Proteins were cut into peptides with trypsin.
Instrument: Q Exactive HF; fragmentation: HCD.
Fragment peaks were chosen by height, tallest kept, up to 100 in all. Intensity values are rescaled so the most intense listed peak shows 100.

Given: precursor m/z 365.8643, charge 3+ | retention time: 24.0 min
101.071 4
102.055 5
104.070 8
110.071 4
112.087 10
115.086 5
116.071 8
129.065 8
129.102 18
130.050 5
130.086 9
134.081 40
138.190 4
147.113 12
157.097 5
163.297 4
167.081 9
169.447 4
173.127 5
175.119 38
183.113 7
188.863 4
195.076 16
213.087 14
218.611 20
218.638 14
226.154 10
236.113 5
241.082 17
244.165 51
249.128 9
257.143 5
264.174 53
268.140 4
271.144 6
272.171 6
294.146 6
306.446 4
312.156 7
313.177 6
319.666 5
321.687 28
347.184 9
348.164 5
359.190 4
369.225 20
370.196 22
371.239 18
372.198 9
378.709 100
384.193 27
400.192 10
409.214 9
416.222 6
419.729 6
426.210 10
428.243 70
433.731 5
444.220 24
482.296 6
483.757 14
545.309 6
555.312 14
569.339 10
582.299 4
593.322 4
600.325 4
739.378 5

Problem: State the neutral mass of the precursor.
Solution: 1094.571 Da, the result of (m/z minus 1.00728) times 3.

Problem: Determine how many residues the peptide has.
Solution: Residue count: 10.

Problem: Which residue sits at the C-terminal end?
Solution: That is lysine (K).

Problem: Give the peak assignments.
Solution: y1+ +K 147.113, y2+ +P 244.165, y3+ +D 359.190, y5+ +PV 555.312, b4+ 444.220, b5++ +P 271.144, b6++ +P 319.666, y1-H2O+ 129.102, y1-NH3+ 130.086, y2-H2O+ 226.154, b2-H2O+ 268.140, b4-H2O+ 426.210, a1+ 102.055, a4+ 416.222, Imm-R-NH3 112.087

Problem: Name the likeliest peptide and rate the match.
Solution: ERGTPPVDPK
Assignment confidence: firm

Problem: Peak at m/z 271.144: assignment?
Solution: It is b5++ at m/z 271.144: the first 5 residues (ERGTP), charge 2+.

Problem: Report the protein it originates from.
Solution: Protein PRRC2A (PRRC2A, P48634), residues 779 to 788.

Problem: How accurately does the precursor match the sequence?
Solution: Using the theoretical m/z of 365.8646, one obtains an error of -0.9 ppm.